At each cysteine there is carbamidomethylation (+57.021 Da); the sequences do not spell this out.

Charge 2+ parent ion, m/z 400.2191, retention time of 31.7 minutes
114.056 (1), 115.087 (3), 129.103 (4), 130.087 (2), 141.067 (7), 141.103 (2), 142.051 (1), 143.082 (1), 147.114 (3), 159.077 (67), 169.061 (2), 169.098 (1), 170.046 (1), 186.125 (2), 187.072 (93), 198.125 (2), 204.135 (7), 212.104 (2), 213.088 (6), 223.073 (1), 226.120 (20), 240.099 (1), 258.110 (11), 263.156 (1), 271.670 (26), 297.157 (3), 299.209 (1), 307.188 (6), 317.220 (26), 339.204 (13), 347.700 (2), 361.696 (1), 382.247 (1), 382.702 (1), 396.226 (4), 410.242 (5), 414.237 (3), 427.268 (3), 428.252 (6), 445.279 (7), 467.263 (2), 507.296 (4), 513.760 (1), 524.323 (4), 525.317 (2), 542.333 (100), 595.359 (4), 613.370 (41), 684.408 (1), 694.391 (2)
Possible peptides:
- DAAPQLGK (99%)
Molecular formula: C34H58N10O12 | Calculated monoisotopic mass: 798.4236 Da | Intensity explained: 91% | Protein match: m7GpppX diphosphatase (DCPS, Q96C86) | Position in protein: 3-10 | Taxon: Homo sapiens | Precursor neutral mass: 798.424 Da | Residues the ladder does not order: none
Ions assigned:
y1: 147.114
y2: 204.135
y3: 317.220
y4: 445.279
y5: 542.333
y5++: 271.670
y6: 613.370
y6++: 307.188
y7: 684.408
b2: 187.072
b3: 258.110
y1-H2O: 129.103
y1-NH3: 130.087
y2-H2O: 186.125
y3-H2O: 299.209
y4-H2O: 427.268
y4-NH3: 428.252
y5-NH3++: 263.156
b2-H2O: 169.061
b3-H2O: 240.099
a2: 159.077
internal AA-CO: 115.087
internal AP-CO: 141.103
internal AA: 143.082
internal AP: 169.098
internal PQ-CO: 198.125
internal PQ: 226.120
internal APQ: 297.157
internal PQL: 339.204
internal PQLG: 396.226
internal APQL: 410.242

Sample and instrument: The sample material stems from Homo sapiens. Peptide fragmentation: HCD.